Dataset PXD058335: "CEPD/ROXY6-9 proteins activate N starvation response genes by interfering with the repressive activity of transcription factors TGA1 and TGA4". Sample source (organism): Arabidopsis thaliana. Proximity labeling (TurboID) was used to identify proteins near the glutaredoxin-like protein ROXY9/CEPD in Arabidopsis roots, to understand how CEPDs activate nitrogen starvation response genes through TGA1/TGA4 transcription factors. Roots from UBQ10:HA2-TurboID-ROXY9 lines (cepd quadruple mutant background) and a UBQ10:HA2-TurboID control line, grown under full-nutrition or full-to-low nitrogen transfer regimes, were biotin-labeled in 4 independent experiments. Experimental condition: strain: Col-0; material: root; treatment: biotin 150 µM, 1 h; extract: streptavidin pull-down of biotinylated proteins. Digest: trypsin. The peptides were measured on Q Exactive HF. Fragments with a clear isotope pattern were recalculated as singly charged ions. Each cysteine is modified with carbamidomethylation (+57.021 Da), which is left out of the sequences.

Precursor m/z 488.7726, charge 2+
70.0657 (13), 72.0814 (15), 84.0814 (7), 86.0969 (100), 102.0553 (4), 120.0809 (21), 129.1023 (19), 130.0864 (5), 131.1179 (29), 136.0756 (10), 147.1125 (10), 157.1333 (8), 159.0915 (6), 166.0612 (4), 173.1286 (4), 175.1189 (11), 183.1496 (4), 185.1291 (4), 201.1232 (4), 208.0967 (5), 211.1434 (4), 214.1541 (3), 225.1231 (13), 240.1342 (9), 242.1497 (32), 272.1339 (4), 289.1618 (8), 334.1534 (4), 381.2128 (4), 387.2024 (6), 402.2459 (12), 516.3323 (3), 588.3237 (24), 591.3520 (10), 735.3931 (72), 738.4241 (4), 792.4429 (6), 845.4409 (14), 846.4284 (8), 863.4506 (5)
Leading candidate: LQFWINR, high, 99%
Elemental formula: C47H69N13O10
Error: +1.6 ppm
Bonds covered: 6 of 6
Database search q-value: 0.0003
Residues whose order the peaks leave open: none
Fragment matches:
- 175.1189: y1
- 289.1618: y2
- 402.2459: y3
- 588.3237: y4
- 735.3931: y5
- 863.4506: y6
- 242.1497: b2
- 272.1339: y2-NH3
- 846.4284: y6-NH3
- 225.1231: b2-NH3
- 214.1541: a2
- 334.1534: internal-FW
- 86.0969: imm(L/I)
- 120.0809: imm(F)
- 159.0915: imm(W)